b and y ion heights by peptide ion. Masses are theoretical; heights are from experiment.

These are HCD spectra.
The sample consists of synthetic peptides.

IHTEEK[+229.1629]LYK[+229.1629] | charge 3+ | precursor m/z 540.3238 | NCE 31
251.150 27 b2
352.198 3 b3
376.276 7 y1
484.274 5 b6++
539.339 5 y2
540.816 100 b7++
622.348 1 b8++
634.387 19 y6++
652.423 2 y3
684.911 75 y7++
753.440 3 y8++

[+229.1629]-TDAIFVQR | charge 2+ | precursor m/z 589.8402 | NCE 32
175.119 93 y1
303.178 5 y2
331.218 10 b1
402.246 5 y3
446.245 52 b2
517.282 41 b3
549.314 14 y4
630.366 79 b4
733.436 69 y6
777.434 100 b5
848.462 32 y7
876.503 44 b6
1004.561 38 b7

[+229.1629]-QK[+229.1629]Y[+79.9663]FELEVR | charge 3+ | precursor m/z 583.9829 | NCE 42
120.081 10 immonium F
175.119 84 y1
274.187 100 y2
358.229 20 b1
403.230 7 y3
479.762 9 b3++
516.314 18 y4
553.296 16 b4++
617.817 58 b5++
645.357 7 y5
674.359 18 b6++
696.860 4 y8++
738.881 16 b7++
788.415 10 b8++
792.425 8 y6
1035.455 4 y7

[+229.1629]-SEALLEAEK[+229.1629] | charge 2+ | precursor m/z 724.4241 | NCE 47
317.202 40 b1
376.276 32 y1
446.245 96 b2
505.318 15 y2
517.282 100 b3
576.355 20 y3
630.366 69 b4
705.398 8 y4
743.450 19 b5
818.482 8 y5
872.493 13 b6

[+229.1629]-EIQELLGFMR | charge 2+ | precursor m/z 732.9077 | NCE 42
175.119 84 y1
306.159 11 y2
359.213 94 b1
453.228 5 y3
472.297 36 b2
510.249 17 y4
600.355 43 b3
623.333 13 y5
729.398 100 b4
736.417 28 y6
842.482 50 b5
865.460 10 y7
955.566 14 b6
993.519 16 y8
1012.588 26 b7
1106.603 24 y9
1159.656 3 b8
1290.697 6 b9

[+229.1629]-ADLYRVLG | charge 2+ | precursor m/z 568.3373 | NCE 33
189.123 24 y2
288.192 4 y3
301.207 14 b1
416.234 90 b2
424.745 100 b5++
444.293 4 y4
474.279 28 b6++
529.318 53 b3
530.821 66 b7++
607.356 9 y5
692.382 18 b4
720.440 80 y6
835.467 21 y7

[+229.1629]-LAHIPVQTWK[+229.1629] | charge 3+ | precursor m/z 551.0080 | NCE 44
276.179 20 b3++
332.721 4 b4++
343.254 35 b1
376.276 42 y1
381.247 2 b5++
414.291 100 b2
551.350 95 b3
562.355 32 y2
663.403 28 y3
664.434 20 b4
791.461 15 y4
890.530 5 y5
987.582 3 y6

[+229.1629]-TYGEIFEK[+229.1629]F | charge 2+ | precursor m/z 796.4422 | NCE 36
331.218 54 b1
494.281 26 b2
523.344 56 y2
551.303 19 b3
652.387 47 y3
680.345 100 b4
713.903 28 b8++
793.429 57 b5
799.455 52 y4
912.539 28 y5
940.498 31 b6
1041.582 16 y6
1069.540 35 b7
1098.603 27 y7
1261.667 25 y8

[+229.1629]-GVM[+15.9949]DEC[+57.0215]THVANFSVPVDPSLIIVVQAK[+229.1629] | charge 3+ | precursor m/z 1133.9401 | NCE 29
376.276 42 y1
447.313 24 y2
575.371 31 y3
588.255 47 b8++
637.789 36 b9++
648.322 6 b4
648.926 4 y10++
673.308 34 b10++
674.440 37 y4
730.329 38 b11++
773.508 33 y5
803.863 42 b12++
804.500 8 y13++
847.379 28 b13++
886.592 37 y6
896.913 28 b14++
1038.443 13 b7
1052.487 24 b17++
1175.502 12 b8
1274.571 9 b9
1296.845 68 y10
1411.872 17 y11
1607.993 100 y13

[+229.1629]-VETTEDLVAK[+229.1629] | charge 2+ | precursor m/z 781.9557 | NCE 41
329.239 52 b1
376.276 58 y1
447.313 68 y2
458.281 55 b2
546.381 27 y3
559.329 22 b3
659.465 38 y4
660.377 14 b4
774.492 13 y5
789.419 15 b5
903.535 6 y6
904.446 100 b6
1004.583 7 y7
1017.530 38 b7
1105.630 8 y8
1116.599 20 b8
1187.636 6 b9
1234.673 9 y9

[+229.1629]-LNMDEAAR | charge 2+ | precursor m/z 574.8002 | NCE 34
175.119 100 y1
246.156 4 y2
317.193 48 y3
343.254 26 b1
446.236 100 y4
457.297 15 b2
561.263 6 y5
588.338 13 b3
692.303 5 y6
703.365 75 b4
806.346 22 y7
832.407 38 b5
903.444 26 b6
974.481 20 b7

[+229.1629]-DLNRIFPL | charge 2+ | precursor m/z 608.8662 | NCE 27
229.155 100 y2
345.197 31 b1
364.716 29 b4++
376.223 21 y3
421.258 24 b5++
458.281 8 b2
494.793 99 b6++
543.319 25 b7++
728.425 8 b4
759.451 8 y6
872.535 19 y7
988.578 27 b6

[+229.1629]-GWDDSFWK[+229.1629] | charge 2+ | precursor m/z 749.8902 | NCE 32
287.192 25 b1
376.276 49 y1
473.271 14 b2
562.355 34 y2
588.298 75 b3
703.325 100 b4
709.423 13 y3
790.357 22 b5
796.456 89 y4
911.482 59 y5
937.425 36 b6
1026.509 18 y6
1123.505 24 b7
1212.589 13 y7

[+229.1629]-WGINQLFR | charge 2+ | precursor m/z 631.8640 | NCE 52
175.119 89 y1
322.187 17 y2
416.250 36 b1
435.271 7 y3
473.271 100 b2
563.330 4 y4
586.355 42 b3
677.373 3 y5
700.398 31 b4
828.457 6 b5
847.478 5 y7